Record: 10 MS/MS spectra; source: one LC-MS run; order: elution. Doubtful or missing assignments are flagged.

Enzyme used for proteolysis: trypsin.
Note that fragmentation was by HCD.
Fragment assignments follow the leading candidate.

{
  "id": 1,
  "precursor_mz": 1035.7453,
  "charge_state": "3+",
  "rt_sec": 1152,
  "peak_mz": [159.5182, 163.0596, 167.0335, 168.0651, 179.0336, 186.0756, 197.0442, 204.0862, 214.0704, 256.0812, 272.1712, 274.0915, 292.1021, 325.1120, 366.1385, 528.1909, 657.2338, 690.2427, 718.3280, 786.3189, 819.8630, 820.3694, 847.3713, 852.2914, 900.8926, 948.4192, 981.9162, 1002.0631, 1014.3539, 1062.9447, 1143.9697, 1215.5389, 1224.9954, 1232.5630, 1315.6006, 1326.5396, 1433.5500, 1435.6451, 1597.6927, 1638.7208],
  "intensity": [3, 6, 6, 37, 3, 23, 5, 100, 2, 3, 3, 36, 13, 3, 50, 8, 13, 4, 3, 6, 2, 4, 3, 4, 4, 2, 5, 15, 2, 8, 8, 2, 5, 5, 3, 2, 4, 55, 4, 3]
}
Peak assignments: 272.1712 [y2 +PR], 847.3713 [y7], 948.4192 [y8 +T], 168.0651 [oxonium HexNAc-2H2O], 186.0756 [oxonium HexNAc-H2O], 204.0862 [oxonium HexNAc], 274.0915 [oxonium NeuAc-H2O], 292.1021 [oxonium NeuAc], 366.1385 [oxonium HexHexNAc], 528.1909 [oxonium Hex2HexNAc], 657.2338 [oxonium HexHexNAcNeuAc], 718.3280 [Y1 2+], 819.8630 [Y2 2+], 900.8926 [Y3 2+], 981.9162 [Y4 2+], 1062.9447 [Y5 2+], 1232.5630 [Y0], 1435.6451 [Y1], 1638.7208 [Y2], 820.3694 [Y2 2+ 13C]
Sequence: ANVTSENNMPR with an N-glycan of about 1873 Da, composition not settled (0.90)

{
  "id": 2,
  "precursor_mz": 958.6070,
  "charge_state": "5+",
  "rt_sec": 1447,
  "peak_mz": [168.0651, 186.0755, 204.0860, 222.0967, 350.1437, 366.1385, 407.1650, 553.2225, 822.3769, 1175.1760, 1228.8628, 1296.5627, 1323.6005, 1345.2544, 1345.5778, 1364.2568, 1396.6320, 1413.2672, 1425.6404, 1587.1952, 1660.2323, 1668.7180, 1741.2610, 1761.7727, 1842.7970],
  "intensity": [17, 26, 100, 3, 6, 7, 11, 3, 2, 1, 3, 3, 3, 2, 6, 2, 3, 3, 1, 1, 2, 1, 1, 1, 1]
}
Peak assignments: no assignments
Sequence: unidentified

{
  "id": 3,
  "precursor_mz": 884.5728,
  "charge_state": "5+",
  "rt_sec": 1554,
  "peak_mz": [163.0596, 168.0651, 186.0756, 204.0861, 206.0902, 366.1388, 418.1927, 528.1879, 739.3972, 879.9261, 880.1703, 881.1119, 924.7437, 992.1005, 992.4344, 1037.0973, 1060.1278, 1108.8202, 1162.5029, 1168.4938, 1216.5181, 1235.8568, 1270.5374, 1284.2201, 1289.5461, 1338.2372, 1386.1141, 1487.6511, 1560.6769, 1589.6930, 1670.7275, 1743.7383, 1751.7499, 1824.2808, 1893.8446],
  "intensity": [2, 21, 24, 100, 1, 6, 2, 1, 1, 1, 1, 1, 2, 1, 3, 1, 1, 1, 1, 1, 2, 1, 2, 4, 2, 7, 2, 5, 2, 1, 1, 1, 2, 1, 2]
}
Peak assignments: no assignments
Sequence: no reliable match

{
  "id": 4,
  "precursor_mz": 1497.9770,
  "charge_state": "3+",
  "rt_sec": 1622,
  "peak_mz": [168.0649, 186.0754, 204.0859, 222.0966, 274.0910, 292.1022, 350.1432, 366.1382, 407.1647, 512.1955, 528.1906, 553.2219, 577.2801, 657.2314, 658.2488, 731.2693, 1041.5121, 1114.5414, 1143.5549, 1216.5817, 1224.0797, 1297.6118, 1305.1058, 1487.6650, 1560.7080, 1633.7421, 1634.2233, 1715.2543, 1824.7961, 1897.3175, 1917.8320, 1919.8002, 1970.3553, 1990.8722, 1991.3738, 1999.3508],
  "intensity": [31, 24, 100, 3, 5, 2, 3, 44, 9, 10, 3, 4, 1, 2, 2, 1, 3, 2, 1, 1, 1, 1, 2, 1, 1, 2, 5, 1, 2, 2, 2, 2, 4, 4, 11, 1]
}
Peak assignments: no assignments
Sequence: no peptide assigned

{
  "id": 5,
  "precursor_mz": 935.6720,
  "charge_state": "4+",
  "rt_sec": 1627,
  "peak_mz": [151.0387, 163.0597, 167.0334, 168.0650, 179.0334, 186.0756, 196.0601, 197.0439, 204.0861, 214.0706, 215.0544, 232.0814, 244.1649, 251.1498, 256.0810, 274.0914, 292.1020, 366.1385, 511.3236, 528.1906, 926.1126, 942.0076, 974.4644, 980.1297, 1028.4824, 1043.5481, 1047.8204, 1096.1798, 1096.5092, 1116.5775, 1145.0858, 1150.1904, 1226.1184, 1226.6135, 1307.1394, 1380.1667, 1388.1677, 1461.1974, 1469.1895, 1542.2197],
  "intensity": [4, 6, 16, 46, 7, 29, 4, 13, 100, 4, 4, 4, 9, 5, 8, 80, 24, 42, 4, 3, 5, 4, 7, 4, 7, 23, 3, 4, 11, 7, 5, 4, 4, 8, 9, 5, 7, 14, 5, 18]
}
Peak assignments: no assignments
Sequence: no peptide assigned

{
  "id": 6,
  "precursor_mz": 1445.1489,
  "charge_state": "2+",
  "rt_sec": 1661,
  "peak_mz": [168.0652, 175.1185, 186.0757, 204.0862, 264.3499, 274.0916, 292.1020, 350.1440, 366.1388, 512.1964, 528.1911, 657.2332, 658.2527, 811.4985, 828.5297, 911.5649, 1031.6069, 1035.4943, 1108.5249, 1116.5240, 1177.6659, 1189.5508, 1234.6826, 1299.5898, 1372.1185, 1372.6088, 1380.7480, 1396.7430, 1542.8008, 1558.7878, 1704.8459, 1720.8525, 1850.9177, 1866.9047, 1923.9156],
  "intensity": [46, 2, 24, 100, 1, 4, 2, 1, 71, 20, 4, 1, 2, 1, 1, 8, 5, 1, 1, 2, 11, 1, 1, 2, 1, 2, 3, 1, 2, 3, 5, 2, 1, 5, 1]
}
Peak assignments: no assignments
Sequence: none found

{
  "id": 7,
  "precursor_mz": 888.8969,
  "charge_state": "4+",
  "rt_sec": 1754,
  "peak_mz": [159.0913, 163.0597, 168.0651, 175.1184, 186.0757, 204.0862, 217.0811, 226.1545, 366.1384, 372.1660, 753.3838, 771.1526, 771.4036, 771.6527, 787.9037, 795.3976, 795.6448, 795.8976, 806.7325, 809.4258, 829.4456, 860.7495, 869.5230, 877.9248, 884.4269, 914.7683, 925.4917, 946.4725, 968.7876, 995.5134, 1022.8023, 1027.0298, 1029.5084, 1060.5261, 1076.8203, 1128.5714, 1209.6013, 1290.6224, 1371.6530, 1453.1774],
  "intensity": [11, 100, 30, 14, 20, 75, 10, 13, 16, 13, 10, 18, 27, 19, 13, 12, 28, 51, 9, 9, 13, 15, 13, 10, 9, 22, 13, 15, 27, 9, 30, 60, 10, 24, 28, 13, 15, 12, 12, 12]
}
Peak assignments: no assignments
Sequence: no peptide assigned

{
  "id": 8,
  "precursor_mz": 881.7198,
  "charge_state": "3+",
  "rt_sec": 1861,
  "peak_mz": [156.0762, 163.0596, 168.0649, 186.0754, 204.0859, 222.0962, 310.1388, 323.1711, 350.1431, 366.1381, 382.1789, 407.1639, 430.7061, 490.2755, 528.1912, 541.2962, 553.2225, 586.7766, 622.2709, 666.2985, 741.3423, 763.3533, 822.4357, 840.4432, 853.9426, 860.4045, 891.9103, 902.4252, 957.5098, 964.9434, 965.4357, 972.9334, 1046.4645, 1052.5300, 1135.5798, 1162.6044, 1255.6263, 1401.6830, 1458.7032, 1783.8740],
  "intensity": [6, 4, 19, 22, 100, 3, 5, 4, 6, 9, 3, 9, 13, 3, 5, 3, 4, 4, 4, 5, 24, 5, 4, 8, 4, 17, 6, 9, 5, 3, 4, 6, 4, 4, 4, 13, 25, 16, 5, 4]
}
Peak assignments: no assignments
Sequence: not identified

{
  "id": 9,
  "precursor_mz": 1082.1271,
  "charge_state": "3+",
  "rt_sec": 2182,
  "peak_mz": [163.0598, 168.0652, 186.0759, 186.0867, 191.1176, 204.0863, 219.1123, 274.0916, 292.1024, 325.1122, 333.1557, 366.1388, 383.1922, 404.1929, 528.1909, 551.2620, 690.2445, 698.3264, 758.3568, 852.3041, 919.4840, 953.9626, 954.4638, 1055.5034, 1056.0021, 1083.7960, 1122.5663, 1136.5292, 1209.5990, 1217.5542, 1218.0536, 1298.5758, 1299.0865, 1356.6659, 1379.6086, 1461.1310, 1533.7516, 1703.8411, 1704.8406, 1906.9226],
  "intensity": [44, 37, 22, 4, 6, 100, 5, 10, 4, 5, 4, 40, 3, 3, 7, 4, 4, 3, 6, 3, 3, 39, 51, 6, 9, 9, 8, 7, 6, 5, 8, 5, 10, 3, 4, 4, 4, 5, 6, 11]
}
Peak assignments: 919.4840 [y8], 219.1123 [b2 +AF], 404.1929 [b4 +GQ], 551.2620 [b5 +F], 698.3264 [b6 +F], 191.1176 [a2], 168.0652 [oxonium HexNAc-2H2O], 186.0759 [oxonium HexNAc-H2O], 204.0863 [oxonium HexNAc], 366.1388 [oxonium HexHexNAc], 528.1909 [oxonium Hex2HexNAc], 953.9626 [Y1 2+], 1055.5034 [Y2 2+], 1136.5292 [Y3 2+], 1217.5542 [Y4 2+], 1298.5758 [Y5 2+], 1703.8411 [Y0], 1906.9226 [Y1], 186.0867 [internal GQ], 333.1557 [internal FGQ], 383.1922 [internal PGEV], 954.4638 [Y1 2+ 13C], 1056.0021 [Y2 2+ 13C], 1218.0536 [Y4 2+ 13C], 1299.0865 [Y5 2+ 13C], 1704.8406 [Y0 13C]
Sequence: AFGQFFSPGEVIYNK with an N-glycan of about 1541 Da, composition not settled (0.90)

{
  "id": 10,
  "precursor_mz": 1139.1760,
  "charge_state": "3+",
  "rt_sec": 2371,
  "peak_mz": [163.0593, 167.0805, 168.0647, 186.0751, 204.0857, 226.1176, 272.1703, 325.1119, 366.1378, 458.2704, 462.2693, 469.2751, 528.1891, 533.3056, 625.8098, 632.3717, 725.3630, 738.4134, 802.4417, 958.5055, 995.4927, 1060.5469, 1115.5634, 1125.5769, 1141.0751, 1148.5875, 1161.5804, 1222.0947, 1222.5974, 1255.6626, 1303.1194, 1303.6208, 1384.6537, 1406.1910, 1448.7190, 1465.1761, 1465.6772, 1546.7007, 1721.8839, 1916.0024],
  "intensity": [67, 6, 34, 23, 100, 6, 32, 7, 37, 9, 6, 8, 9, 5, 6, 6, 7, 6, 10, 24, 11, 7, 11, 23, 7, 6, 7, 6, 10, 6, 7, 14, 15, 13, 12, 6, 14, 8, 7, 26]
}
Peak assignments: 272.1703 [y2 +PR], 458.2704 [y4 +SV], 958.5055 [y8], 1255.6626 [b12], 1125.5769 [b11-NH3], 168.0647 [oxonium HexNAc-2H2O], 186.0751 [oxonium HexNAc-H2O], 204.0857 [oxonium HexNAc], 366.1378 [oxonium HexHexNAc], 528.1891 [oxonium Hex2HexNAc], 1141.0751 [Y3 2+], 1222.0947 [Y4 2+], 1303.1194 [Y5 2+], 1916.0024 [Y1], 1222.5974 [Y4 2+ 13C], 1303.6208 [Y5 2+ 13C]
Sequence: GLPSLTSVSWN(+1702.58)ISVPR (0.90)
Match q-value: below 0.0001
Stretches of unproven order: G1-V8, S9-I12, S13-V14, P15-R16